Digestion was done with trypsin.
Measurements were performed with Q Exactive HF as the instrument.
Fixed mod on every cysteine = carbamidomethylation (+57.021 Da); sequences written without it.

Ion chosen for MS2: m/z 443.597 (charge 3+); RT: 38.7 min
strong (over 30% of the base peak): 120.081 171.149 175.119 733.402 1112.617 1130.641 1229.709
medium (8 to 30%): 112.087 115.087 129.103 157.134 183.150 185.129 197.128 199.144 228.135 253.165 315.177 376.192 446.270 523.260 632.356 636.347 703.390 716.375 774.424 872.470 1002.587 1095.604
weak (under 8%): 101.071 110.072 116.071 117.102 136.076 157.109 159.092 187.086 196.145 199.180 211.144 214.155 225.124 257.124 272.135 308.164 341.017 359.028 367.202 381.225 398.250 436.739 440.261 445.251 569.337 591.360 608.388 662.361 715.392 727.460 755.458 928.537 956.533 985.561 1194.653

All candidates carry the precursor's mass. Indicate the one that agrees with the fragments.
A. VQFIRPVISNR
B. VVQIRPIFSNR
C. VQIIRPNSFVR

VVQIRPIFSNR, choice B. Tally of matched b and y ions: 4 for A, 11 for B and 3 for C.

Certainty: secure
Peaks accounted for: immonium Q at 101.071; immonium R-NH3 at 112.087; immonium F at 120.081; y(1)-H2O at 157.109; a(2) at 171.149; y(1) at 175.119; internal-PI-CO at 183.150; b(2) at 199.144; internal-PI at 211.144; internal-VQ at 228.135; y(2)-NH3 at 272.135; y(6) 2+ at 367.202; y(3) at 376.192; internal-QIR at 398.250; y(7)-NH3 2+ at 436.739; y(7) 2+ at 445.251; y(4) at 523.260; y(5) at 636.347; y(6)-H2O at 715.392; y(6)-NH3 at 716.375; y(6) at 733.402; y(7)-NH3 at 872.470; y(8)-NH3 at 985.561; y(8) at 1002.587; y(9)-H2O at 1112.617; y(9) at 1130.641; y(10) at 1229.709